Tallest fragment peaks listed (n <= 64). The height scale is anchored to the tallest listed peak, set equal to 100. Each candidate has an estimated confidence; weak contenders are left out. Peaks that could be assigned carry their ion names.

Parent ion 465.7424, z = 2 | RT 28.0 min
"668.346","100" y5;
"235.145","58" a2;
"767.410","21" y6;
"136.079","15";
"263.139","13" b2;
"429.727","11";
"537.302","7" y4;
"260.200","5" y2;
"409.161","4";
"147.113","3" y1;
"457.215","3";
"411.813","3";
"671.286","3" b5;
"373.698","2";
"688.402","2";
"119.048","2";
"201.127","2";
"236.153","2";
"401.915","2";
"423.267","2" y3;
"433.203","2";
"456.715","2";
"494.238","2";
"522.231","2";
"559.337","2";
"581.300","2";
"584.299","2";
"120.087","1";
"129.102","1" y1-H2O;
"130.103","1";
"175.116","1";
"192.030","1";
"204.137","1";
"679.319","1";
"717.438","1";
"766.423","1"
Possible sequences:
- YVMNYLK, almost certain
Monoisotopic mass: 929.4681 Da
Cleavages seen: 6 of 6
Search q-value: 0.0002
Residues whose order the peaks leave open: none

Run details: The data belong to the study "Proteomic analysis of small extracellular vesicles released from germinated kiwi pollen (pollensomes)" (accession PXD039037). The biological source of the sample is Actinidia chinensis. EVs pelleted by ultracentrifugation (100000 g) from germination medium, lysed in RIPA, S-trap trypsin digestion, RP-HPLC (C18 microflow) on TripleTOF 6600+, data-dependent acquisition (Top 30). Proteins were digested with trypsin. The instrument in this experiment was TripleTOF 6600.